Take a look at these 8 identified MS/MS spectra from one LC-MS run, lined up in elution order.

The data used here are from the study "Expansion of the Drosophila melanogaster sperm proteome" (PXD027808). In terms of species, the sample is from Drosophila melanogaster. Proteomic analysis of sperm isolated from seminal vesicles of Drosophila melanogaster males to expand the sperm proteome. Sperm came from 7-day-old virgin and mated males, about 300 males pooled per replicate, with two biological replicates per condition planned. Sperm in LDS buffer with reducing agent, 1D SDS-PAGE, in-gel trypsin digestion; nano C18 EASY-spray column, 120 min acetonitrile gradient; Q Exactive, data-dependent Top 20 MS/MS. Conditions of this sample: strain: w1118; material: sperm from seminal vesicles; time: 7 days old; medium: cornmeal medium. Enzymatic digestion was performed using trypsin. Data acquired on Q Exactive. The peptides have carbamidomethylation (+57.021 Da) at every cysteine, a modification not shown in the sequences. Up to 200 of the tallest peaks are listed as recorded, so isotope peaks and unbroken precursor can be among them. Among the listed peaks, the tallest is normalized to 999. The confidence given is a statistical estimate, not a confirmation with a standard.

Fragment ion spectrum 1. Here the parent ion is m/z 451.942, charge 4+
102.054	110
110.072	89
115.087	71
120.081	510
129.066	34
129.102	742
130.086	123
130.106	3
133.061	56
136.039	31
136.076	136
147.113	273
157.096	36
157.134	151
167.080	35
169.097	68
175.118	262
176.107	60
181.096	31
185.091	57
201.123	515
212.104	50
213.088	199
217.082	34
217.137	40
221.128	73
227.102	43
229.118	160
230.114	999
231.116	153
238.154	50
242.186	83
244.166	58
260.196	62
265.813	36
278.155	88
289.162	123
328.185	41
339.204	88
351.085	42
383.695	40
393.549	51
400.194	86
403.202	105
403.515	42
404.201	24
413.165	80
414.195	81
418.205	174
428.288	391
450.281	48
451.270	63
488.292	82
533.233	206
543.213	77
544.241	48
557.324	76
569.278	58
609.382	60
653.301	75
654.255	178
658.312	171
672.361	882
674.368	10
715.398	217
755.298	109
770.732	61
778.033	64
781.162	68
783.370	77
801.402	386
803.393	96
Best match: KM[Oxidation]DKFETNDM[Oxidation]DENR
Match probability: 90%
Intensity explained: 15%
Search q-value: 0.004
From protein: Male fertility factor kl5 (kl-5, Q5LJN5)
Taxon: Drosophila melanogaster
Order taken from the database: K1-M10
Peak identities: 102.05 imm(E), 120.08 imm(F), 175.12 y1, 289.16 y2, 400.19 y3-H2O, 418.21 y3, 533.23 y4

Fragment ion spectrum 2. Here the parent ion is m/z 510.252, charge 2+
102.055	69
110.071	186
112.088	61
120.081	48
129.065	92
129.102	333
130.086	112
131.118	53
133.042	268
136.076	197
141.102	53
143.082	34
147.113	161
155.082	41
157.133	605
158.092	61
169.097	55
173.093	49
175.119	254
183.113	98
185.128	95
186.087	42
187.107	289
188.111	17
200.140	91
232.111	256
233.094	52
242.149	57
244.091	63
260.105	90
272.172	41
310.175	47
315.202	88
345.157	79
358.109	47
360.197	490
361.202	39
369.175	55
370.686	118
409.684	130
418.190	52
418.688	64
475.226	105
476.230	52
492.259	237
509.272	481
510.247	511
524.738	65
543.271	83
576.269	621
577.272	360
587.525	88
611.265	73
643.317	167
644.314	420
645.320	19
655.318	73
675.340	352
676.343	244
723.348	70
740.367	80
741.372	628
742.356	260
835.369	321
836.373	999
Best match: AICVTDGQR
Match probability: 99%
Intensity explained: 40%
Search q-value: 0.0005
From protein: Malic enzyme (Menl-1, Q86NT5)
Taxon: Drosophila melanogaster
Order taken from the database: A1-I2, G7-Q8
Peak identities: 112.09 imm(R-NH3), 133.04 imm(C(cam)), 157.13 a2, 158.09 y1-NH3, 175.12 y1, 185.13 b2, 345.16 b3, 360.20 y3, 361.20 y3 iso1, 418.19 y7²⁺, 475.23 y4, 476.23 y4 iso1, 510.25 precursor²⁺, 576.27 y5, 577.27 y5 iso1, 675.34 y6, 676.34 y6 iso1, 835.37 y7

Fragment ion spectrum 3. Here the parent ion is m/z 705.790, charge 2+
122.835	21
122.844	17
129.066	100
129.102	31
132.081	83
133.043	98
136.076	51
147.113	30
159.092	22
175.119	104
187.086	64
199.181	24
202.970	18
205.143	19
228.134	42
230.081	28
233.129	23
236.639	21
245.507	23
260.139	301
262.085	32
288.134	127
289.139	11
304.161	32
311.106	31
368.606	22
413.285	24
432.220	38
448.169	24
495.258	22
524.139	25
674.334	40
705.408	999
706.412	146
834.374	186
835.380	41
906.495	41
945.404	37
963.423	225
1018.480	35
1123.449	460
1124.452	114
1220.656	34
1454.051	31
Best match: TWCECELQER
Match probability: 99%
Intensity explained: 47%
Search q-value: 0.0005
From protein: Borrelly (boly, Q7JVN4)
Taxon: Drosophila melanogaster
Order taken from the database: T1-W2, C5-L7
Peak identities: 133.04 imm(C(cam)), 159.09 imm(W), 175.12 y1, 260.14 a2, 288.13 b2, 289.14 b2 iso1, 304.16 y2, 432.22 y3, 448.17 b3, 834.37 y6, 835.38 y6 iso1, 945.40 y7-H2O, 963.42 y7, 1123.45 y8, 1124.45 y8 iso1

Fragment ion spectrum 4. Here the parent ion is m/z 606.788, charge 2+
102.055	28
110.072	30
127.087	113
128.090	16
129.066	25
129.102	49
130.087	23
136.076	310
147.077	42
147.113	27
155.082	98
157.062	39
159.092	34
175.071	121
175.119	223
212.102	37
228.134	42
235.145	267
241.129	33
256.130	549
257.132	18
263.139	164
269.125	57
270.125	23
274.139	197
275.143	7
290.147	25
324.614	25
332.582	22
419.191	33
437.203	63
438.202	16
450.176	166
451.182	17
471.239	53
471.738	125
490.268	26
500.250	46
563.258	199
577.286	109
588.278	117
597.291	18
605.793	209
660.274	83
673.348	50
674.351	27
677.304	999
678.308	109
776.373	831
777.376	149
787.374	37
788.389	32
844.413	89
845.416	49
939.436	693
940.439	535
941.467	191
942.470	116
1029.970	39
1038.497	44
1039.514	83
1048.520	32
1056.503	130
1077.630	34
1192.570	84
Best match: SSVYVNLCDR
Match probability: 99%
Intensity explained: 72%
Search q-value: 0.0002
Order taken from the database: none
Peak identities: 136.08 imm(Y), 147.08 a2, 157.06 b2-H2O, 175.07 b2, 175.12 y1, 228.13 int(NL), 235.15 int(VY-CO), 256.13 b3-H2O, 257.13 b3-H2O iso1, 263.14 int(VY), 274.14 b3, 275.14 b3 iso1, 290.15 y2, 419.19 b4-H2O, 437.20 b4, 450.18 y3, 451.18 y3 iso1, 490.27 int(YVNL), 563.26 y4, 660.27 y5-NH3, 677.30 y5, 678.31 y5 iso1, 776.37 y6, 777.38 y6 iso1, 939.44 y7, 940.44 y7 iso1, 1038.50 y8

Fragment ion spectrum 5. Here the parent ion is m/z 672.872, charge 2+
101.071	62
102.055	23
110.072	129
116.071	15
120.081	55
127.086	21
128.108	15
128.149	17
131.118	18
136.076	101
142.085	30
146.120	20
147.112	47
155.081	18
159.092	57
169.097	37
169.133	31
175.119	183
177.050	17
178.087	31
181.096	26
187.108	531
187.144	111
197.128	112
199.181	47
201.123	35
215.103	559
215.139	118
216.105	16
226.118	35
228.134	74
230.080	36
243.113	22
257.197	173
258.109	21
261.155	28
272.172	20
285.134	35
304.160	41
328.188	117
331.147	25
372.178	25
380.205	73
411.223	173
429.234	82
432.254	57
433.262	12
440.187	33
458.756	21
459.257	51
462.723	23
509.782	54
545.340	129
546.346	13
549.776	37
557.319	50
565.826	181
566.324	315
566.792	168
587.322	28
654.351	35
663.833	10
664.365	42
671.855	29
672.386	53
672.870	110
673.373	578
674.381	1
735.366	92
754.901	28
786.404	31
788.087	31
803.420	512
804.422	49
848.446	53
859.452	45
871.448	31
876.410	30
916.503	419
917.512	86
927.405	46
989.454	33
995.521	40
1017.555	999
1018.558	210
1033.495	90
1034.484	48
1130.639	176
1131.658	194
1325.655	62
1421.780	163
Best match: DVLTLEELKER
Match probability: 99%
Intensity explained: 57%
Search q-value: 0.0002
From protein: Dynein, axonemal, heavy chain 3, isoform D (Dnah3, Q9VZ77)
Taxon: Drosophila melanogaster
Order taken from the database: D1-V2
Peak identities: 102.06 imm(E), 175.12 y1, 187.11 a2, 187.14 int(LT-CO), 197.13 int(LT-H2O), 215.10 b2, 215.14 int(LT), 216.11 b2 iso1, 304.16 y2, 328.19 b3, 372.18 int(LEE), 411.22 b4-H2O, 429.23 b4, 432.25 y3, 458.76 y7²⁺, 545.34 y4, 546.35 y4 iso1, 565.83 y9²⁺, 664.37 precursor-NH3²⁺, 672.87 precursor²⁺, 786.40 y6-NH3, 803.42 y6, 804.42 y6 iso1, 916.50 y7, 917.51 y7 iso1, 1017.56 y8, 1018.56 y8 iso1, 1130.64 y9

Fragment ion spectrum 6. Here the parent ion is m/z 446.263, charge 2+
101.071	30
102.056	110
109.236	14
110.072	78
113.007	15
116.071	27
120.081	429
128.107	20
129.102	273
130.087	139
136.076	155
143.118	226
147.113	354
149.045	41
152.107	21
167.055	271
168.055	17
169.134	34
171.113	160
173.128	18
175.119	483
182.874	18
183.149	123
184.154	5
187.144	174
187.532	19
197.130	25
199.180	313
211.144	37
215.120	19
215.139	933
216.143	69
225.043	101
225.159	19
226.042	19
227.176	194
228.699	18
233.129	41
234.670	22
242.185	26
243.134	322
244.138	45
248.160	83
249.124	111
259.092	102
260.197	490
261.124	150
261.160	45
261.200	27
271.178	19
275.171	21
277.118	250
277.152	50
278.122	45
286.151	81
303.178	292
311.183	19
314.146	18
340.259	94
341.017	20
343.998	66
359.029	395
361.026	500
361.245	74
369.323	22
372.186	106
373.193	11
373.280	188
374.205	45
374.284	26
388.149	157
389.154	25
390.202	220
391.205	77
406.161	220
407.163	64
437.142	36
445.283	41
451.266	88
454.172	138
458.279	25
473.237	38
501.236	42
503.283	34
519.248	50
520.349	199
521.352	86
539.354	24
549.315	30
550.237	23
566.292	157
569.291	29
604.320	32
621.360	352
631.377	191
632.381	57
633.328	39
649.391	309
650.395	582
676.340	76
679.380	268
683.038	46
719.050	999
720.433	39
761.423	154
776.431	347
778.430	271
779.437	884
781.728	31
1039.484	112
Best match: LEEFLLK
Match probability: 99%
Intensity explained: 35%
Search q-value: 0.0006
From protein: Male fertility factor kl3 (kl-3, A8Y5B7)
Taxon: Drosophila melanogaster
Order taken from the database: none
Peak identities: 102.06 imm(E), 120.08 imm(F), 129.10 y1-H2O, 130.09 y1-NH3, 147.11 y1, 215.14 a2, 216.14 a2 iso1, 242.19 y2-H2O, 243.13 b2, 244.14 b2 iso1, 260.20 y2, 261.20 y2 iso1, 373.28 y3, 374.28 y3 iso1, 388.15 int(EEF-H2O), 389.15 int(EEF-H2O) iso1, 390.20 int(EFL), 391.21 int(EFL) iso1, 406.16 int(EEF), 407.16 int(EEF) iso1, 501.24 b4-H2O, 503.28 int(EFLL), 519.25 b4, 520.35 y4, 521.35 y4 iso1, 631.38 y5-H2O, 632.38 y5-H2O iso1, 649.39 y5, 778.43 y6

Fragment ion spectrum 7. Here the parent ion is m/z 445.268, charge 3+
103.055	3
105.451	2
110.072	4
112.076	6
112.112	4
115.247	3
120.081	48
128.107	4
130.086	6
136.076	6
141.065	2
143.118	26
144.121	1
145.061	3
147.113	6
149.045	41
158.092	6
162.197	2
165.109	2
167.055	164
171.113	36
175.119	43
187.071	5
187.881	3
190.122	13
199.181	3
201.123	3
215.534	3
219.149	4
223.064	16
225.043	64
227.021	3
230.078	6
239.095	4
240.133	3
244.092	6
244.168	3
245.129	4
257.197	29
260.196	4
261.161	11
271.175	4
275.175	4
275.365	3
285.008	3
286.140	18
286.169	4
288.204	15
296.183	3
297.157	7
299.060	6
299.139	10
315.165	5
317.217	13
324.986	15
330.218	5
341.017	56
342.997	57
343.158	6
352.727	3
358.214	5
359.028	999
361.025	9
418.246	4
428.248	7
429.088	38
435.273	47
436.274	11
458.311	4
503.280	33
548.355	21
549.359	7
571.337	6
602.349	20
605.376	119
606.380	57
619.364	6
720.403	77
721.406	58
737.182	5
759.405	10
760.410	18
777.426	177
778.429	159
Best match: FVKPFIVGEGLK
Match probability: 90%
Intensity explained: 6%
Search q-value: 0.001
Order taken from the database: F1-F5, G8-E9
Peak identities: 120.08 imm(F), 130.09 y1-NH3, 147.11 y1, 219.15 a2, 260.20 y2, 317.22 y3, 358.21 y7²⁺, 428.25 y4-H2O, 503.28 y5, 602.35 y6, 619.36 b5
Likely co-fragmented peptide: LGDGLFLR, 2+, precursor 445.76. Ions: 171.11 b2, 175.12 y1, 286.14 b3, 288.20 y2, 343.16 b4, 435.27 y3, 548.36 y4, 605.38 y5, 720.40 y6, 777.43 y7

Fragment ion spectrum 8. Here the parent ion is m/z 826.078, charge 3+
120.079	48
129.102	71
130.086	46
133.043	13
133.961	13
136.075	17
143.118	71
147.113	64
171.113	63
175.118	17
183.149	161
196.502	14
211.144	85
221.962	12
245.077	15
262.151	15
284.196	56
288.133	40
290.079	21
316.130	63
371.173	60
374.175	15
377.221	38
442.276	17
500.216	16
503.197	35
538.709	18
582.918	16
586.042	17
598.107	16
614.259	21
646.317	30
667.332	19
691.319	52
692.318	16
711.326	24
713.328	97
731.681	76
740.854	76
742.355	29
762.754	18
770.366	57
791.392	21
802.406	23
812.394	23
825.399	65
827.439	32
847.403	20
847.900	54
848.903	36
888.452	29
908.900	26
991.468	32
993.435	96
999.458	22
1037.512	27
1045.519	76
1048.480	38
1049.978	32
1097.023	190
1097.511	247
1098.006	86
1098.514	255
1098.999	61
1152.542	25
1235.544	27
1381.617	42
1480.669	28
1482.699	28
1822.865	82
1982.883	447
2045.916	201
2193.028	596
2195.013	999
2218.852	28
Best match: GLIPLCENVIGCNSFRPGDMVK
Match probability: 90%
Intensity explained: 39%
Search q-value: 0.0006
From protein: Cytosol aminopeptidase (S-Lap2, Q9VSM7)
Taxon: Drosophila melanogaster
Order taken from the database: G1-L2, N8-V9, I10-R16, P17-D19, M20-V21
Peak identities: 120.08 imm(F), 129.10 y1-H2O, 130.09 y1-NH3, 133.04 imm(C(cam)), 143.12 a2, 147.11 y1, 171.11 b2, 284.20 b3, 371.17 int(PLC), 377.22 y3, 500.22 int(PLCE), 614.26 int(PLCEN), 646.32 y6, 713.33 int(PLCENV), 731.68 y19³⁺, 740.85 y13²⁺, 847.40 y15²⁺, 1048.48 y18²⁺, 1097.02 y19²⁺, 1822.87 y16, 1982.88 y17, 2193.03 y19